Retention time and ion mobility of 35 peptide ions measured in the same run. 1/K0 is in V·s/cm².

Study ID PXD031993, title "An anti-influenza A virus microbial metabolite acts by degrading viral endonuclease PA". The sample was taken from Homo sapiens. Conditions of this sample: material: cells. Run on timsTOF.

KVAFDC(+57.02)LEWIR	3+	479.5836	58.5	0.785
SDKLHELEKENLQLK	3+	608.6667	27.6	0.874
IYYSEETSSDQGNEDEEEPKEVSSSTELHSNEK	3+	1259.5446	24.5	1.167
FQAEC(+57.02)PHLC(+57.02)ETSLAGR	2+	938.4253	33.0	1.144
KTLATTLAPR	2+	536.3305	16.7	0.897
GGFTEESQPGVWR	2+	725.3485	36.6	1.002
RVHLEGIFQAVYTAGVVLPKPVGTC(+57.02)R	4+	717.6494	75.0	0.937
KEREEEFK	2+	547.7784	6.6	0.877
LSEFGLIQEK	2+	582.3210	46.8	0.923
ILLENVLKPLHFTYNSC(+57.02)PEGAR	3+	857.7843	68.1	0.994
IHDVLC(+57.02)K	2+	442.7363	10.9	0.800
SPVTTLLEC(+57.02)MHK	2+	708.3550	52.2	1.017
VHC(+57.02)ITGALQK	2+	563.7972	13.4	0.902
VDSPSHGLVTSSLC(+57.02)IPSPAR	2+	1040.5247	48.7	1.207
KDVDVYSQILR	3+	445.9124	39.1	0.780
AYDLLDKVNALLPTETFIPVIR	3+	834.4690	88.4	0.988
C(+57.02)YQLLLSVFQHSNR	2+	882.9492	67.4	1.158
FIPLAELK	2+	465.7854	54.2	0.846
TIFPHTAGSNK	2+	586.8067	13.5	0.911
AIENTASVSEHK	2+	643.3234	7.7	0.964
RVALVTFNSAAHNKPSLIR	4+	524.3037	32.9	0.866
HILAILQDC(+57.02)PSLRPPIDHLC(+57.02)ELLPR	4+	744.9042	78.7	0.935
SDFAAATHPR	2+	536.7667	9.7	0.886
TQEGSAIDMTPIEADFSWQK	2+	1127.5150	71.4	1.229
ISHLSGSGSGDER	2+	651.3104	7.0	0.952
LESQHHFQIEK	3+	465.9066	11.2	0.790
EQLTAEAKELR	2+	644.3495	23.3	1.003
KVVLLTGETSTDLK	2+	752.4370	33.3	1.057
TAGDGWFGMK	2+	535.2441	46.1	0.857
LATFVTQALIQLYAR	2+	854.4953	85.6	1.084
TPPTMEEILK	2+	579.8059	46.3	0.888
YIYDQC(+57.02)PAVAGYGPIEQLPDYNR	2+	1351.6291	65.4	1.346
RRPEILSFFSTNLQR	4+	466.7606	57.8	0.805
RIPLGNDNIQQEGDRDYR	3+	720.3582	22.8	0.929
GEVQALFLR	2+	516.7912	51.4	0.882